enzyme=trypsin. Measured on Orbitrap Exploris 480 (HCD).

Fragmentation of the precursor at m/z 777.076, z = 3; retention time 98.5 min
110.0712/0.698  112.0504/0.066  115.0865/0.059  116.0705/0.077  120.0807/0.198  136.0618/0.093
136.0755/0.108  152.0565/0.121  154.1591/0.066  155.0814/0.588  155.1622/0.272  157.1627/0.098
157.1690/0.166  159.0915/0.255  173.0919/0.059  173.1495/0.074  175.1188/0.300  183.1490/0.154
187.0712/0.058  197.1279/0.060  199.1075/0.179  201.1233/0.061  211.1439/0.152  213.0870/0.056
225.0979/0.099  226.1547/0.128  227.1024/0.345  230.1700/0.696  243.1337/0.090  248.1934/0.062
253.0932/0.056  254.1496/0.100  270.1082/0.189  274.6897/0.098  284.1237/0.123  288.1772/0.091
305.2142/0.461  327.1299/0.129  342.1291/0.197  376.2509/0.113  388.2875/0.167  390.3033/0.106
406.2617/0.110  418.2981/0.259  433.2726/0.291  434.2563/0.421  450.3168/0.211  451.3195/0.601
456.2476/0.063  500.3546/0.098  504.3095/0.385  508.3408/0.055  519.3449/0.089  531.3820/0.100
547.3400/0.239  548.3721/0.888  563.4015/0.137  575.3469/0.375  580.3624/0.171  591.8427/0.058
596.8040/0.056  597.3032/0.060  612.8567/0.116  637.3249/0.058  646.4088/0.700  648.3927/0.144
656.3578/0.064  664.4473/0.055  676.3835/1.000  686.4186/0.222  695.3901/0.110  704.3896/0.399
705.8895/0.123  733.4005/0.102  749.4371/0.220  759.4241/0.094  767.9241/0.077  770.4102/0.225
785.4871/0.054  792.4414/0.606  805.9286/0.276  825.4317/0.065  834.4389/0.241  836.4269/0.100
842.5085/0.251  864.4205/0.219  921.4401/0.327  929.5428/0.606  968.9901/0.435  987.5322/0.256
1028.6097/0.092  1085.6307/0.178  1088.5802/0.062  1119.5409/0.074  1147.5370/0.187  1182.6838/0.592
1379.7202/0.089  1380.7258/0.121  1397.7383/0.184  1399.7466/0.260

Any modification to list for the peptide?
Yes. Mods: a TMTpro tag on the N-terminus and carbamidomethylation on C5.

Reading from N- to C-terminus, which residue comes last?
Arginine, written R.

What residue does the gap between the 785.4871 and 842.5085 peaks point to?
Delta = 57.0214; match: glycine (G) (residue mass 57.0215).

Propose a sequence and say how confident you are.
(+304.21)-QAAEC(+57.02)GPEPGVSGVGELIVR [0.99]

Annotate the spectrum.
| m/z | ion |
|---|---|
| 929.54 | y9 |
| 1182.68 | y12 |
| 305.21 | whole tag |
| 704.39 | b4 |
| 504.31 | b2 |
| 575.35 | b3 |
| 921.44 | b6 |
| 175.12 | y1 |
| 433.27 | b1 |
| 842.51 | y8 |
| 686.42 | y6 |
| 864.42 | b5 |
| 1147.54 | b8 |
| 1085.63 | y11 |
| 284.12 | int(GPE) |
| 733.40 | y15++ |
| 254.15 | int(PGV) |
| 836.43 | a5 |
| 500.35 | y4 |
| 1028.61 | y10 |
| 1119.54 | a8 |
| 591.84 | y12++ |
| 785.49 | y7 |
Further peaks fit a co-eluting peptide: (+304.21)-LLDPEDISVDHPDEK(+304.21), charge 3, m/z 777.42; its peaks: y1 451.32, b2 531.38, y2 580.36, b3 646.41, y3 695.39, y4 792.44, b6 987.53